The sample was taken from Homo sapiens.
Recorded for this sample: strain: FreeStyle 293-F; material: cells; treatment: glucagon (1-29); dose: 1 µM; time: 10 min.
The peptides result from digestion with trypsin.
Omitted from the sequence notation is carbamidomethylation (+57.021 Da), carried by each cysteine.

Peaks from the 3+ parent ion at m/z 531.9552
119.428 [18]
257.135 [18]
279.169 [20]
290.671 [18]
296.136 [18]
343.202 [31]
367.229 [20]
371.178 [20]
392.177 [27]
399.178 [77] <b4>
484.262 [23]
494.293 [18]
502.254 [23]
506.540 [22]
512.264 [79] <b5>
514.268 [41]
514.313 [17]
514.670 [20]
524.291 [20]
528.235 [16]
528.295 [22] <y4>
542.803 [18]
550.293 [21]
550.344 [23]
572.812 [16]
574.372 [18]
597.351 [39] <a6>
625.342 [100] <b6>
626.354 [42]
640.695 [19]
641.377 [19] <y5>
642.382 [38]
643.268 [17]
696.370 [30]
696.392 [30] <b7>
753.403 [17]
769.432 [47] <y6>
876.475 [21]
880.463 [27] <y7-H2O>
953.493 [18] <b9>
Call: HGGFLLAEQLFHPK, probability 0.99
PTMs: none
Precursor mass error: -1.6 ppm
Intensity explained: 41%
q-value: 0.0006
Protein: Gem-associated protein 4 (GEMIN4, P57678)
Location: 16-29
Measured neutral mass: 1592.844 Da
Stretches of unproven order: H1-F4, F11-K14